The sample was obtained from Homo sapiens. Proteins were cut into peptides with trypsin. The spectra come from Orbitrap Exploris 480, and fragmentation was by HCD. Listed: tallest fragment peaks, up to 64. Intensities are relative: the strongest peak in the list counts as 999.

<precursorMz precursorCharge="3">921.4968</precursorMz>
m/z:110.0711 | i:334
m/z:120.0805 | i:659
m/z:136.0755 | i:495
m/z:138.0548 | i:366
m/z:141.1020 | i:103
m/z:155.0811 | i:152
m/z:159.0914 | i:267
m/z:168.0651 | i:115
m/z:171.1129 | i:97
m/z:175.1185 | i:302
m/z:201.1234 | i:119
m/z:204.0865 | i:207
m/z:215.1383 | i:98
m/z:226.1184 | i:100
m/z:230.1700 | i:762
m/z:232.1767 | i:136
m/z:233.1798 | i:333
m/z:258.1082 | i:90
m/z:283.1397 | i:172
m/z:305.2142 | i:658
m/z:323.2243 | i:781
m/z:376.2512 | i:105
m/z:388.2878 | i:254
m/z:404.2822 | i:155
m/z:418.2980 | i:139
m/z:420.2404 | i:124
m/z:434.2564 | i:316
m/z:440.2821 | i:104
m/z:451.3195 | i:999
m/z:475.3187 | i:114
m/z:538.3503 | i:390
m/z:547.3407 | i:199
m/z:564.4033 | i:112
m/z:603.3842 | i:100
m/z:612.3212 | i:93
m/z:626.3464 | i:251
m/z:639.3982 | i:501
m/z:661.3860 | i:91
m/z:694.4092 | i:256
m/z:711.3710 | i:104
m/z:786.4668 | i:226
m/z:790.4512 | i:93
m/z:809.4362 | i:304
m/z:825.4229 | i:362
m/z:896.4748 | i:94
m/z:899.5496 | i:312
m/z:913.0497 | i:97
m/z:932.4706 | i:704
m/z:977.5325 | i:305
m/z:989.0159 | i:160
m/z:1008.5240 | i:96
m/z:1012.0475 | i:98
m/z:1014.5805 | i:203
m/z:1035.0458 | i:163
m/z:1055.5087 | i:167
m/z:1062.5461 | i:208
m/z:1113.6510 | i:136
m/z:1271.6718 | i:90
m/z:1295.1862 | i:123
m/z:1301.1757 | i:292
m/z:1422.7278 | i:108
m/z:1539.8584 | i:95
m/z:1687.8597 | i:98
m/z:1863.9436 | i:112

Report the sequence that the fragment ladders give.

The precursor at m/z 921.4968 with charge 3+ has a neutral mass of 2761.469 Da.

The y ladder begins at 19.018 (water plus a proton) and is read from the C-terminus:
y1 451.3195: +432.3017 = K(+304.21)
y2 538.3503: +87.0308 = S
y3 639.3982: +101.0479 = T
y4 786.4668: +147.0686 = F
y5 899.5496: +113.0828 = L/I
y6 1014.5805: +115.0309 = D
y7 1113.6510: +99.0705 = V
y ion 1539.8584: +426.2074 = an open gap
Last y ion to MH+: 1222.62 = an open gap

Stepping through the b ions from the N-terminus, beginning from a proton (1.007):
b1 434.2564: +433.2491 = E with the terminal +304.21
b2 547.3407: +113.0843 = L/I
b3 694.4092: +147.0685 = F
b4 809.4362: +115.0270 = D
b5 896.4748: +87.0386 = S
b ion 1863.9436: +967.4688 = an open gap

The complement of y 1539.8584 lies 327.15 from b 896.4748: an open gap

That gives [TMTpro]-ELFDS{327.15}{426.2074}VDLFTSK[TMTpro]; these steps do not settle the rest. Any L could be I.

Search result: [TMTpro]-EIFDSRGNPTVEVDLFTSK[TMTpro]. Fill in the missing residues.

RGN weighs 327.166, for the gap of 327.15.
PTVE weighs 426.211, for the gap of 426.2074.
Calculated mass 2761.478 Da; observed 2761.469 Da.

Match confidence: confident, 99%
Peak assignments: y1 +K[TMTpro] 451.3195, y2 +S 538.3503, y3 +T 639.3982, y4 +F 786.4668, y5 +L 899.5496, y6 +D 1014.5805, y7 +V 1113.6510, y11 1539.8584, y15++ 977.5325, y16++ +D 1035.0458, b1 +[TMTpro]-E 434.2564, b2 +I 547.3407, b3 +F 694.4092, b4 +D 809.4362, b5 +S 896.4748, b8++ +RGN 612.3212, b10++ +PT 711.3710, b12++ +VE 825.4229, b14 +VD 1863.9436, b14++ 932.4706, b15++ +L 989.0159, b16++ +F 1062.5461, int(TV) 201.1234, F immonium 120.0805, tag ion 305.2142